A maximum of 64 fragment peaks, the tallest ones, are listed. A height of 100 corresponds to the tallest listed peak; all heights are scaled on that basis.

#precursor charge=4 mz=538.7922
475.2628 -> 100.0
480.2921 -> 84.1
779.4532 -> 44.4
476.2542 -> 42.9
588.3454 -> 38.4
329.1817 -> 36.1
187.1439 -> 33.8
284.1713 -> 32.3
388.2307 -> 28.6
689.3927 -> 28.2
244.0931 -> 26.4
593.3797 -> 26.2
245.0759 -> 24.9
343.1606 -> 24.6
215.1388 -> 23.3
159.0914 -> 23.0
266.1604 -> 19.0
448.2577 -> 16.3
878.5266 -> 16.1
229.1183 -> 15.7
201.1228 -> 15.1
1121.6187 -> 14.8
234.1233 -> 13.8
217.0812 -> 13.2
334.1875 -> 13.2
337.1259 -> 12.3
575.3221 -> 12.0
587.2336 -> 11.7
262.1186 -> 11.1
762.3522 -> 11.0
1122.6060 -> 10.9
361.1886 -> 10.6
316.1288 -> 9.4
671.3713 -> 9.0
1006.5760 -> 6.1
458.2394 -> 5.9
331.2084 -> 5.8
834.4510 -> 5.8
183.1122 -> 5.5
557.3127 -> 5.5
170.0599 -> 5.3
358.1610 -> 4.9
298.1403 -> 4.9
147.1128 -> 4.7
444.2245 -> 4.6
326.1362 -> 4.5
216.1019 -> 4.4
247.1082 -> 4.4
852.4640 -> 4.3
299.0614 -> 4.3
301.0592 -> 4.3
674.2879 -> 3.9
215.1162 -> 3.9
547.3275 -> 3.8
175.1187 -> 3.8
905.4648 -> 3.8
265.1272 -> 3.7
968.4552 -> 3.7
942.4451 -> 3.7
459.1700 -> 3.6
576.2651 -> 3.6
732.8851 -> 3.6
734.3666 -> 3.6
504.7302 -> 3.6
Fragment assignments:
147.11: y1
159.09: imm. W
187.14: a2
201.12: int LD-CO
215.14: b2
217.08: int DE-CO
229.12: int LD
234.12: int NF-CO
244.09: int DQ
245.08: int DE
262.12: int NF
266.16: y2-H2O
284.17: y2
329.18: b3
334.19: int PVH
343.16: int VDQ
358.16: int LDE
361.19: int NFV
448.26: a4
458.24: b4-H2O
459.17: int DEVD
476.25: b4
480.29: y4
547.33: a5
557.31: b5-H2O
575.32: b5
593.38: y5
671.37: b6-NH3
732.89: y12++
779.45: y6
878.53: y7
1006.58: y8
1121.62: y9
Best candidate: TLNFVLDEVDQVWLPVHK (prob. 99%)
Theoretical neutral mass: 2151.1364 Da
Bond coverage: 13 of 17
Organism: Bdellovibrio bacteriovorus
Stretches of unproven order: T1-L2, D7-V9, P15-V16

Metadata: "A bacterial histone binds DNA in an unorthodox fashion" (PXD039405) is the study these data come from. Recorded for this sample: organism: Bdellovibrio bacteriovorus; material: cells; extract: whole cell extract; method: Q Exactive, HCD, 120 min gradient. Cleaved with trypsin. Fragmentation was done with HCD.